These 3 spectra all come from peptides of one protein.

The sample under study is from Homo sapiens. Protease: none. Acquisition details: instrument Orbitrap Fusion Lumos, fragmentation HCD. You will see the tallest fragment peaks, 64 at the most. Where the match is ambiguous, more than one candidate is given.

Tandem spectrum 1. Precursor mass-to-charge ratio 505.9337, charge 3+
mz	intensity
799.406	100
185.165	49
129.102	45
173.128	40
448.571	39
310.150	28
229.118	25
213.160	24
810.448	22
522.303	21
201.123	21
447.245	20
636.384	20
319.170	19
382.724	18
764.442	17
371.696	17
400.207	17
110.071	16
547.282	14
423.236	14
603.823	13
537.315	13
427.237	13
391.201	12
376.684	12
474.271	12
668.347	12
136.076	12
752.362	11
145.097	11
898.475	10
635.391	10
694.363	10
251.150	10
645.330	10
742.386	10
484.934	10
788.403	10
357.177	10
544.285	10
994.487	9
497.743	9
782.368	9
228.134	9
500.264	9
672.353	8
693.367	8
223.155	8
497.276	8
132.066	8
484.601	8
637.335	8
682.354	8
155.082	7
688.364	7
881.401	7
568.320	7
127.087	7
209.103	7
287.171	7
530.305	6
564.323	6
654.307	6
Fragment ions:
y6 637.335
y6 2+ 319.170
y7 +D 752.362
y7 2+ 376.684
y8 +E 881.401
y9 +L 994.487
y9 2+ 497.743
y10 2+ +V 547.282
y11 2+ +I 603.823
y12 2+ +H 672.353
y12 3+ 448.571
b3 +TAH 310.150
b4 +I 423.236
b5 +V 522.303
b6 +L 635.391
y3-CH4SO 287.171
y7-CH4SO 688.364
b2-H2O 155.082
a2 145.097
precursor-CH4SO 3+ 484.601
precursor-NH3 3+ 500.264
H immonium 110.071
precursor-CH4SO 3+ 13C 484.934
Proposed peptides:
* TAHIVLEDGTKM(+15.99)KG | 99%

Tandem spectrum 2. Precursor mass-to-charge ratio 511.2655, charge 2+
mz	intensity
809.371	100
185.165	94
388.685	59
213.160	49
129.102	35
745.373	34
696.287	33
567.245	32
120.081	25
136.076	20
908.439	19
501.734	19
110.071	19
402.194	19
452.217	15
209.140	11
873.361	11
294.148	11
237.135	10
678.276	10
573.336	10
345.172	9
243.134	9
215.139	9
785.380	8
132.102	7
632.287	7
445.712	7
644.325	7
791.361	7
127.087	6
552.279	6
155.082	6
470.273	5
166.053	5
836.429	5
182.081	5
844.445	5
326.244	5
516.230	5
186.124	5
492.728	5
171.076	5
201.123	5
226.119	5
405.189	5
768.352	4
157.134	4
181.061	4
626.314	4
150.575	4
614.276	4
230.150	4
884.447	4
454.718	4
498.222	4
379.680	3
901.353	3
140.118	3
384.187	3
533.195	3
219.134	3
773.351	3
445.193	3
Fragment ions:
y1 +M(+15.99) 166.053
y2 +K 294.148
y4 +GT 452.217
y5 +D 567.245
y6 +E 696.287
y7 +L 809.371
y7 2+ 405.189
y8 +V 908.439
y8 2+ 454.718
b2 +IV 213.160
b3 +L 326.244
y2-CH4SO 230.150
y6-CH4SO 632.287
y6-H2O 678.276
y7-CH4SO 745.373
y7-H2O 791.361
y8-CH4SO 844.445
a2 185.165
int. LE-CO 215.139
int. LE 243.134
Proposed peptides:
* IVLEDGTKM(+15.99) | 99%

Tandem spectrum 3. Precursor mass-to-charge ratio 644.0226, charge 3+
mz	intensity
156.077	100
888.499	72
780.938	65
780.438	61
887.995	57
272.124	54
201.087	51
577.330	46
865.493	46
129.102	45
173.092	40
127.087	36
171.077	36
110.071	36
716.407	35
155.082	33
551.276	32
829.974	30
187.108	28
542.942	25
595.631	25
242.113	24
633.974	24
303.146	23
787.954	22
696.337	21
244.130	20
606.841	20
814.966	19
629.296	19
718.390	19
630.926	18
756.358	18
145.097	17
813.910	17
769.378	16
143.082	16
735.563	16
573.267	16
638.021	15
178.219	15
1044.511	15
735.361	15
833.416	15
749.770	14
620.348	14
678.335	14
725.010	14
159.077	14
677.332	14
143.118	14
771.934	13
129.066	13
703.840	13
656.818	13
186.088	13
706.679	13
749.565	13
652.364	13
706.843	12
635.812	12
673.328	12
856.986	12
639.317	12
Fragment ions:
y1 +H 156.077
y2 +F 303.146
y6 718.390
y7 +D 833.416
y11 2+ 652.364
y12 2+ +K 716.407
y13 2+ +Q 780.438
y14 2+ +V 829.974
y15 2+ +A 865.493
y15 3+ 577.330
y16 3+ +E 620.348
b2 +AE 201.087
b3 +A 272.124
b11 2+ 606.841
b16 2+ 887.995
a2 173.092
a3 244.130
precursor-H2O 3+ 638.021
H immonium 110.071
y13 2+ 13C 780.938
b16 2+ 13C 888.499
Proposed peptides:
* AEAVQKSRKVDSKSLFH | 99%

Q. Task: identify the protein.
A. Carbamoyl-phosphate synthase [ammonia], mitochondrial (CPS1, P31327).

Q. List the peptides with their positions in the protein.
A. TAHIVLEDGTKMKG (45-58), IVLEDGTKM (48-56), AEAVQKSRKVDSKSLFH (1474-1490).

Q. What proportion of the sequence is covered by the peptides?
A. 31 out of 1500 residues (2%).